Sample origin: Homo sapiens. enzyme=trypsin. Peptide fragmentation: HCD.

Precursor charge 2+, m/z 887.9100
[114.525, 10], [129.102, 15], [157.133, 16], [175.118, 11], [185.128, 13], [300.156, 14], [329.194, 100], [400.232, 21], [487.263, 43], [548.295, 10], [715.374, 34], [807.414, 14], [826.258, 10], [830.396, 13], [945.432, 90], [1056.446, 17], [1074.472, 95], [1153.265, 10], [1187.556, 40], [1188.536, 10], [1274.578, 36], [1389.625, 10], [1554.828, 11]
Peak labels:
175.118	y1
329.194	y3
400.232	y4
487.263	y5
715.374	y7
1074.472	y10
1187.556	y11
1274.578	y12
185.128	b2
300.156	b3
830.396	b8
157.133	a2
Shortlist:
* ALDSNSLEN[Deamidated]DDLSAPGR, secure, 99%
Modifications: deamidation on N9; Molecular formula: C71H115N21O32; Theoretical neutral mass: 1773.8017 Da; Mass error: +2.1 ppm; Bonds covered: 11 of 16; Species: Homo sapiens; Measured neutral mass: 1773.805 Da